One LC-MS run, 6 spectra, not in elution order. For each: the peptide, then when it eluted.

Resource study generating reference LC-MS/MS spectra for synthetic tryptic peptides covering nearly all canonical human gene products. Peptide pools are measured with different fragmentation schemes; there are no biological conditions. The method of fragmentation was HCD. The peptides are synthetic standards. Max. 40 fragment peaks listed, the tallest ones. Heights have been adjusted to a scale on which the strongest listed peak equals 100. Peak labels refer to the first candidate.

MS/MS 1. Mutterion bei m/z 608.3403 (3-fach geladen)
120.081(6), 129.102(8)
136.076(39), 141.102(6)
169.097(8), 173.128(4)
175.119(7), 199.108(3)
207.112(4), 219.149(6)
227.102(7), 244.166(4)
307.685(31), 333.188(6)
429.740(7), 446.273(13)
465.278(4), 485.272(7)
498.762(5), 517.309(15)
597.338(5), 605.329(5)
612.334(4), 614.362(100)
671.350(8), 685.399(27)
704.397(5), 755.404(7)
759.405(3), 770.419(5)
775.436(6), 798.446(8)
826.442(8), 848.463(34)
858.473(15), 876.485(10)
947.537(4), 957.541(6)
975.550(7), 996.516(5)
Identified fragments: 175.119 -> y1+ | 333.188 -> y3+ | 446.273 -> y4+ | 517.309 -> y5+ | 614.362 -> y6+ | 307.685 -> y6++ | 685.399 -> y7+ | 848.463 -> y8+ | 947.537 -> y9+ | 605.329 -> b5+ | 704.397 -> b6+ | 775.436 -> b7+ | 876.485 -> b8+ | 975.550 -> b9+ | 597.338 -> y6-NH3+ | 858.473 -> b8-H2O+ | 429.740 -> b8-H2O++ | 957.541 -> b9-H2O+ | 219.149 -> a2+ | 141.102 -> internal-AP-CO | 169.097 -> internal-AP | 120.081 -> immonium F | 136.076 -> immonium Y
Likeliest peptide: VFKTEVATVYAPALSAR (prob. 0.99)
Likely also present: ERIGELGAPEVWGPSPK (3+), giving 244.166 -> y2+ | 485.272 -> y5+ | 671.350 -> y6+ | 755.404 -> b7+ | 770.419 -> y7+ | 826.442 -> b8+ | 996.516 -> y9+
Eluted at 37.8 min

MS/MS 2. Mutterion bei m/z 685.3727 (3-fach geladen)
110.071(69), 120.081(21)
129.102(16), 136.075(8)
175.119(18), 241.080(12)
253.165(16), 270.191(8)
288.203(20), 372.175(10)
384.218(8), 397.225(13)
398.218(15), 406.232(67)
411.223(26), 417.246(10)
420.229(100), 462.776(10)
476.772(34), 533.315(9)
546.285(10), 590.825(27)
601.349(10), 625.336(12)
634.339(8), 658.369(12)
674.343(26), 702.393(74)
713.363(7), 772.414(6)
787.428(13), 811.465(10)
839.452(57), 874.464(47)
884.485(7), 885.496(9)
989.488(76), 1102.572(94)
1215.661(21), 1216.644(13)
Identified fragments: 175.119 -> y1+ | 288.203 -> y2+ | 417.246 -> y3+ | 546.285 -> y4+ | 674.343 -> y5+ | 787.428 -> y6+ | 874.464 -> y7+ | 989.488 -> y8+ | 1102.572 -> y9+ | 1215.661 -> y10+ | 270.191 -> b2+ | 601.349 -> b5+ | 702.393 -> b6+ | 839.452 -> b7+ | 420.229 -> b7++ | 476.772 -> b8++ | 533.315 -> b9++ | 590.825 -> b10++ | 634.339 -> b11++ | 253.165 -> b2-NH3+ | 411.223 -> b7-H2O++ | 625.336 -> b11-H2O++ | 372.175 -> internal-EEL | 110.071 -> immonium H | 120.081 -> immonium F
Likeliest peptide: LRPSFTHILDSIQEELR (prob. 0.99)
Eluted at 51.7 min

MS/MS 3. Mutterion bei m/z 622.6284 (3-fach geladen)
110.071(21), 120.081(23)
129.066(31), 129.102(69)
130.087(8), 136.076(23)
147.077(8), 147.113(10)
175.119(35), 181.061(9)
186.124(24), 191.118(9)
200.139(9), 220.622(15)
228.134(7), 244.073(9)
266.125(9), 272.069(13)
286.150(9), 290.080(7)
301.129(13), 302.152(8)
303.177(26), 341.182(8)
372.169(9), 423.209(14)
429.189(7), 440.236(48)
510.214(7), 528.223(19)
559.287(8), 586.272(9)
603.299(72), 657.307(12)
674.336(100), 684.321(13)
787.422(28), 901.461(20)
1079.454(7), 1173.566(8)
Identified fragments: 175.119 -> y1+ | 303.177 -> y2+ | 440.236 -> y3+ | 220.622 -> y3++ | 603.299 -> y4+ | 302.152 -> y4++ | 674.336 -> y5+ | 787.422 -> y6+ | 901.461 -> y7+ | 1173.566 -> y11+ | 290.080 -> b2+ | 1079.454 -> b11+ | 286.150 -> y2-NH3+ | 423.209 -> y3-NH3+ | 586.272 -> y4-NH3+ | 657.307 -> y5-NH3+ | 272.069 -> b2-H2O+ | 528.223 -> b5-H2O+ | 129.066 -> internal-GA | 186.124 -> internal-GK | 200.139 -> internal-KA | 228.134 -> internal-NL | 266.125 -> internal-HQ | 301.129 -> internal-YH | 372.169 -> internal-AYH | 429.189 -> internal-YHQ | 110.071 -> immonium H | 120.081 -> immonium F | 136.076 -> immonium Y
Likeliest peptide: EC[Carbamidomethyl]GKAFGSGANLAYHQR (prob. 0.99)
Eluted at 22.4 min

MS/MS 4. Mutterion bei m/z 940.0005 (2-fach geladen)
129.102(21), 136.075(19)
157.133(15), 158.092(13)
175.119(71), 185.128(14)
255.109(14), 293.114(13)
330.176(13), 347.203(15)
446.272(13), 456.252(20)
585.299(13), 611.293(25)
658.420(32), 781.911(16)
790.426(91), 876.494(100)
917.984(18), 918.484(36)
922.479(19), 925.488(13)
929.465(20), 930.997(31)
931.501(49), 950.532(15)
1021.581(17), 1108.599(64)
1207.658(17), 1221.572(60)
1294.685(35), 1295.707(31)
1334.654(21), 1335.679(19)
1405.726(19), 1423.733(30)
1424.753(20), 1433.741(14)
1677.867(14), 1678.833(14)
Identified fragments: 175.119 -> y1+ | 347.203 -> y3+ | 446.272 -> y4+ | 658.420 -> y6+ | 950.532 -> y8+ | 1021.581 -> y9+ | 1108.599 -> y10+ | 1207.658 -> y11+ | 1294.685 -> y12+ | 1423.733 -> y13+ | 790.426 -> y14++ | 185.128 -> b2+ | 456.252 -> b4+ | 585.299 -> b5+ | 929.465 -> b9+ | 1221.572 -> b11+ | 611.293 -> b11++ | 1334.654 -> b12+ | 1433.741 -> b13+ | 158.092 -> y1-NH3+ | 330.176 -> y3-NH3+ | 1405.726 -> y13-H2O+ | 781.911 -> y14-NH3++ | 1677.867 -> y15-NH3+ | 157.133 -> a2+ | 930.997 -> parent-H2O++ | 293.114 -> internal-YE | 136.075 -> immonium Y | 931.501 -> parent-H2O++ isotope
Likeliest peptide: ALDRESVSAYELVVTAR (prob. 0.99)
Eluted at 40.3 min

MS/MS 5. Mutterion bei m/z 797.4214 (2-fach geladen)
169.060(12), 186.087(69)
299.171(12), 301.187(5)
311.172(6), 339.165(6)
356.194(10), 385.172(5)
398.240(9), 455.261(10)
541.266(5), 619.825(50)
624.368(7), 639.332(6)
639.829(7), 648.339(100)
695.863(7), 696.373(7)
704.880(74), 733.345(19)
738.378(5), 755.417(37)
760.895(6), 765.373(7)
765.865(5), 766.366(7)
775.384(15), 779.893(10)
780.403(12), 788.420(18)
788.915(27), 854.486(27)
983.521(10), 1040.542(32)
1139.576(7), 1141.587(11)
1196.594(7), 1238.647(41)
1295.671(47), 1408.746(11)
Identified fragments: 301.187 -> y3+ | 398.240 -> y4+ | 455.261 -> y5+ | 755.417 -> y8+ | 854.486 -> y9+ | 983.521 -> y10+ | 1040.542 -> y11+ | 1141.587 -> y12+ | 1238.647 -> y13+ | 619.825 -> y13++ | 1295.671 -> y14+ | 648.339 -> y14++ | 1408.746 -> y15+ | 704.880 -> y15++ | 186.087 -> b2+ | 299.171 -> b3+ | 356.194 -> b4+ | 1139.576 -> b12+ | 1196.594 -> b13+ | 695.863 -> b15++ | 738.378 -> y8-NH3+ | 639.332 -> y14-H2O++ | 639.829 -> y14-NH3++ | 696.373 -> y15-NH3++ | 169.060 -> b2-NH3+ | 339.165 -> b4-NH3+ | 788.420 -> parent-H2O++ | 788.915 -> parent-NH3++ | 385.172 -> internal-PTGE
Likeliest peptide: GQIGPTGEVGSRGPPGK (prob. 0.99)
Eluted at 20.4 min

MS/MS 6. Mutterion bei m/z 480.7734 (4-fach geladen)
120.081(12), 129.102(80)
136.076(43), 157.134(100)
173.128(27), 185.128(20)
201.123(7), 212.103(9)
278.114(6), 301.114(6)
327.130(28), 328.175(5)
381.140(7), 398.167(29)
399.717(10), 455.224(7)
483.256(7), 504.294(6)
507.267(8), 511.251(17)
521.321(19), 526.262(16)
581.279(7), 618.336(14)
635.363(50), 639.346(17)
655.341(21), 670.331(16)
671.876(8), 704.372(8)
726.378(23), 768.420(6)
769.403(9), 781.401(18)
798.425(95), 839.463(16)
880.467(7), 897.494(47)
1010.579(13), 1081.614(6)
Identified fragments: 521.321 -> y4+ | 635.363 -> y5+ | 798.425 -> y6+ | 399.717 -> y6++ | 897.494 -> y7+ | 1010.579 -> y8+ | 1081.614 -> y9+ | 704.372 -> y12++ | 768.420 -> y13++ | 185.128 -> b2+ | 839.463 -> b8+ | 129.102 -> y1-H2O+ | 201.123 -> y2-NH3+ | 504.294 -> y4-NH3+ | 618.336 -> y5-NH3+ | 781.401 -> y6-NH3+ | 880.467 -> y7-NH3+ | 157.134 -> a2+ | 212.103 -> internal-PN | 278.114 -> internal-YN | 301.114 -> internal-NDA | 327.130 -> internal-PND | 398.167 -> internal-PNDA | 455.224 -> internal-KPND | 511.251 -> internal-PNDAL | 581.279 -> internal-YNFR | 120.081 -> immonium F | 136.076 -> immonium Y
Likeliest peptide: ALSLKPNDALVYNFRAK (prob. 0.99)
Eluted at 38.0 min